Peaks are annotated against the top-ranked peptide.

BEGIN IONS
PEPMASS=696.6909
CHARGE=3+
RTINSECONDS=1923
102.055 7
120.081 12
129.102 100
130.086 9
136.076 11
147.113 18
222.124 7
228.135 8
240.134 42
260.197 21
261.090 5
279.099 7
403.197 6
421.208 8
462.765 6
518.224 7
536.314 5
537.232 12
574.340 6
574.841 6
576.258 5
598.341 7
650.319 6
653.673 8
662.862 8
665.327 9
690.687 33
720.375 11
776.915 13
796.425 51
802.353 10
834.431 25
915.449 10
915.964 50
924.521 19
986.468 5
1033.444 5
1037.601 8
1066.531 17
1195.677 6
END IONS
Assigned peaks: {"147.113": "y(1)", "260.197": "y(2)", "536.314": "y(4)", "796.425": "y(6)", "924.521": "y(7)", "462.765": "y(7)^2", "1037.601": "y(8)", "1195.677": "y(10)", "598.341": "y(10)^2", "662.862": "y(11)^2", "720.375": "y(12)^2", "776.915": "y(13)^2", "834.431": "y(14)^2", "915.964": "y(15)^2", "653.673": "y(16)^3", "421.208": "b(3)", "129.102": "y(1)-H2O", "130.086": "y(1)-NH3", "240.134": "b(2)-H2O", "403.197": "b(3)-H2O", "518.224": "b(4)-H2O", "1033.444": "b(9)-H2O", "102.055": "a(1)", "690.687": "prec-H2O^3", "279.099": "int(YD)", "537.232": "int(PYFE)", "650.319": "int(PYFEI)", "120.081": "immonium F", "136.076": "immonium Y"}
Plausible peptides:
#1 EKYDLDESAIKPYFEIK [99%]
Formula: C97H146N20O31 | Theoretical neutral mass: 2087.0463 Da | Precursor mass error: +2.2 ppm | Backbone bonds with an ion: 13 of 16 | Protein: Dipeptidyl carboxypeptidase (Celly_2846, F0RBL3) | Organism: Cellulophaga lytica

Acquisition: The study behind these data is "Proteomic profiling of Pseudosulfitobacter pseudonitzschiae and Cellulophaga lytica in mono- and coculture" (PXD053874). Species in the dataset: Cellulophaga lytica and Pseudosulfitobacter pseudonitzschiae. Sample details: material: cells from agar colonies; medium: RMAR agar (1.2% agar). Enzymatic digestion was performed using trypsin. Fragmentation was carried out by HCD, with Orbitrap Exploris 480 as the instrument.